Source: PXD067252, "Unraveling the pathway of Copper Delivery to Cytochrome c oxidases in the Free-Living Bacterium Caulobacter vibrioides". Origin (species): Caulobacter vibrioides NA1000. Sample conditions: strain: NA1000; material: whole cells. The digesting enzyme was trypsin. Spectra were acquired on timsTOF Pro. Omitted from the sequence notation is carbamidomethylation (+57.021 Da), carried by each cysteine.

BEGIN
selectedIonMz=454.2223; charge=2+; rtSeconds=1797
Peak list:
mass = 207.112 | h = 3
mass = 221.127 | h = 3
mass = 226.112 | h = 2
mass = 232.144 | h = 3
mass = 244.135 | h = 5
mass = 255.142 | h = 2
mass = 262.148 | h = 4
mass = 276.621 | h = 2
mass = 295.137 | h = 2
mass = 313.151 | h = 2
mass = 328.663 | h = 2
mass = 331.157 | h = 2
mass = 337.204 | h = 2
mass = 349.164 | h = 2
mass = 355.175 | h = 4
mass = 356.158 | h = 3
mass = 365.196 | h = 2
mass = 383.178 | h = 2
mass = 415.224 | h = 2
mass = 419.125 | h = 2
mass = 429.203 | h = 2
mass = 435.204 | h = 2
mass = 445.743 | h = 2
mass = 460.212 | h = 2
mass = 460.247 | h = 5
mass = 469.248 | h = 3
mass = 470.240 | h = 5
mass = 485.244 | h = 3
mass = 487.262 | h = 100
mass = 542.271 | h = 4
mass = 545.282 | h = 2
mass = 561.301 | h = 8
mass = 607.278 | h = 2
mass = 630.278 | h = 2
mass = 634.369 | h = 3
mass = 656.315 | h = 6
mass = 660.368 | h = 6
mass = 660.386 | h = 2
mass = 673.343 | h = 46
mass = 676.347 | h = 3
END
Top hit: SFWPQSR (prob. 0.80)
Precursor neutral mass: 906.430 Da
Identified fragments:
207.11,a2
244.14,y4^2
262.15,y2
313.15,int. PQS
328.66,y5-NH3^2
469.25,y4-H2O
470.24,y4-NH3
487.26,y4
656.32,y5-NH3
673.34,y5